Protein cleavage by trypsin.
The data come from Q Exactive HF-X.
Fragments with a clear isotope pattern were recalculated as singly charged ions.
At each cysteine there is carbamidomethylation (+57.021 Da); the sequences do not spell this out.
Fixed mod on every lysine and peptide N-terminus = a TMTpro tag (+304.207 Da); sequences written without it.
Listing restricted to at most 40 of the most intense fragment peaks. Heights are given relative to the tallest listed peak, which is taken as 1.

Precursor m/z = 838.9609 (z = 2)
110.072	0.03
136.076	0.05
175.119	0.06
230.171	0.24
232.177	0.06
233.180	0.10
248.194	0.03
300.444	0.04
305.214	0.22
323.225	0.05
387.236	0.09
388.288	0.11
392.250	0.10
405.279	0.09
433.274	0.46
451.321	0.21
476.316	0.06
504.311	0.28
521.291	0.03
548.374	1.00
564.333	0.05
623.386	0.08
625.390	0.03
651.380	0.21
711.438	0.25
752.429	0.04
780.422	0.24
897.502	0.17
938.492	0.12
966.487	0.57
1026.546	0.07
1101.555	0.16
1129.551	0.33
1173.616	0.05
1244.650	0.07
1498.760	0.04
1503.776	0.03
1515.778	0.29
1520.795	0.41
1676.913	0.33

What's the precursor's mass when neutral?
Result 1675.907 Da; calc: (m/z − 1.00728) × 2.

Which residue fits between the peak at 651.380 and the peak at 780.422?
That is a gap of 129.042, so it matches glutamate (E) (residue mass 129.043).

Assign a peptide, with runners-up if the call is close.
QAFEGEYPK
Estimated probability: 99%

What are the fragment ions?
y1 451.321; y2 548.374; y3 711.438; y5 897.502; y6 1026.546; y7 1173.616; y8 1244.650; b1 433.274; b2 504.311; b3 651.380; b4 780.422; b6 966.487; b7 1129.551; a1 405.279; a2 476.316; a3 623.386; a4 752.429; a6 938.492; a7 1101.555; precursor 1676.913; imm(Y) 136.076; cleaved tag 305.214

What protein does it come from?
Conserved oligomeric Golgi complex subunit 5 (COG5, Q9UP83), residues 407 to 415.